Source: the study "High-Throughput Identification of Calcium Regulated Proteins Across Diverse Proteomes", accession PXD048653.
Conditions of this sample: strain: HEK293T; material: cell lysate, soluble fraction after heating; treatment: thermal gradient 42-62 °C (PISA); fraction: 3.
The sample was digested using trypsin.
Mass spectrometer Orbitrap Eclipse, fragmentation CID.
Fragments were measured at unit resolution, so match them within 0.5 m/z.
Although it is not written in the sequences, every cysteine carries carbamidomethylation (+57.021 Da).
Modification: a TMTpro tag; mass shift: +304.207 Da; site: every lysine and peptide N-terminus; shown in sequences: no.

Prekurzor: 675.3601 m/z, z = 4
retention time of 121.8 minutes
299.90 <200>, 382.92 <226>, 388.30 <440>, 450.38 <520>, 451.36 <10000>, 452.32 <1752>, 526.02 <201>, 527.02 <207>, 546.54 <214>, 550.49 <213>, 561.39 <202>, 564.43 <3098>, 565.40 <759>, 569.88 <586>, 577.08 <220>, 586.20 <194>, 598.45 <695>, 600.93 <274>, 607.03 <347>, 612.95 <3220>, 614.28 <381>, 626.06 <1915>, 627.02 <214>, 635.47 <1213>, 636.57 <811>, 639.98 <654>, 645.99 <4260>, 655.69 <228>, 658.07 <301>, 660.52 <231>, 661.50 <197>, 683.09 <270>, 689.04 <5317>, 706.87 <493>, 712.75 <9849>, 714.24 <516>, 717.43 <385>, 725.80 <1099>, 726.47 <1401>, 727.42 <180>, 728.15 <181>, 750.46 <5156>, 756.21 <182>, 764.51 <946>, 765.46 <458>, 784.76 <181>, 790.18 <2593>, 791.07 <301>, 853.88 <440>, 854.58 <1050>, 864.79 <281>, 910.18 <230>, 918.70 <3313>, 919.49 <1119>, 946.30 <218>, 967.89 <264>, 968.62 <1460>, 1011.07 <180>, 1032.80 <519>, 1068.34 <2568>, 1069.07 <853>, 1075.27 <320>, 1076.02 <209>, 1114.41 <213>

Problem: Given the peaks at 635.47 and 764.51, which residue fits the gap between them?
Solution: Observed difference: 129.04. Matching residue: glutamate (E). Residue mass: 129.04.

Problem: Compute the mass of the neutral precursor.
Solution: 2697.411 Da, the result of (m/z minus 1.00728) times 4.

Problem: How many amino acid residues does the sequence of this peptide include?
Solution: It contains 18 residues.

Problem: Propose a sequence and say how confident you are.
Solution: EMAEERAESLQQEVEALK
Estimated probability: 99%
Other possibilities: -

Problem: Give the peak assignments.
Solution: y4 2+ (382.92) | y1 (451.36) | y1 isotope (452.32) | y2 (564.43) | b8 2+ (626.06) | y3 (635.47) | b10 2+ (725.80) | y4 (764.51) | b11 2+ (790.18) | b12 2+ (853.88) | b13 2+ (918.70) | b16 2+ (1068.34)

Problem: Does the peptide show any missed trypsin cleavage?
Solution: Yes: after R6 (1 in all).

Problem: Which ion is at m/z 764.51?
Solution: m/z 764.51 is identified as y4, representing the last 4 residues (EALK), charge 1+.

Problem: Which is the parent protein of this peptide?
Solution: Dynactin subunit 1 (DCTN1, Q14203), residues 312 to 329.